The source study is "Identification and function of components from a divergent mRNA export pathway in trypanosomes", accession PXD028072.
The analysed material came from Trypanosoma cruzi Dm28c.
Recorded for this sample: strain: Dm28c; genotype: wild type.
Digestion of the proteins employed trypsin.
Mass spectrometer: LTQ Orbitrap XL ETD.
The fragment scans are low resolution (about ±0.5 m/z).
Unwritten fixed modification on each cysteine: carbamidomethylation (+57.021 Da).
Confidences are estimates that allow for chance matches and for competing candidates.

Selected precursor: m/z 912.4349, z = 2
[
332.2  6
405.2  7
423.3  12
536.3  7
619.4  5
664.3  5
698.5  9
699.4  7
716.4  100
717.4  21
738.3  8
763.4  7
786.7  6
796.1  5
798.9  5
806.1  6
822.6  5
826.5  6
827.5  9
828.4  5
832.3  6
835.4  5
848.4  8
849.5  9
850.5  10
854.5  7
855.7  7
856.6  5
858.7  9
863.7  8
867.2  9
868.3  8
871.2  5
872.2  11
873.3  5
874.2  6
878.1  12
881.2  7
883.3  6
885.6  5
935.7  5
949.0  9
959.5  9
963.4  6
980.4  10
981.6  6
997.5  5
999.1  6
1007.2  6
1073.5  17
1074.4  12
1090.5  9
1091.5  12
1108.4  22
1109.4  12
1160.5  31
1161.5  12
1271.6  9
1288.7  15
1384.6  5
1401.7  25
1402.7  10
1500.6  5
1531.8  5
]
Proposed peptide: YCVLQSNDQPPVEFK
Confidence: confident
Lower-ranked matches: none close
Modifications: only the fixed ones
Theoretical neutral mass: 1822.8560 Da
Error: -0.4 ppm
Intensity explained: 62%
Bonds covered: 8 of 14
Residues whose order the peaks leave open: Y1-V3, P11-K15
Identified fragments: {"y3 or b3": 423.3, "b4": 536.3, "y5": 619.4, "b5": 664.3, "y6-H2O": 698.5, "y6": 716.4, "y6 M+1": 717.4, "y7-H2O": 826.5, "y7-NH3": 827.5, "y7-NH3 M+1": 828.4, "b7-NH3": 848.4, "y8": 959.5, "b8-NH3": 963.4, "b8": 980.4, "b8 M+1": 981.6, "y9": 1073.5, "y9 M+1": 1074.4, "b9-H2O": 1090.5, "b9-NH3": 1091.5, "b9": 1108.4, "b9 M+1": 1109.4, "y10": 1160.5, "y10 M+1": 1161.5, "y11-NH3": 1271.6, "y11": 1288.7, "y12": 1401.7, "y12 M+1": 1402.7}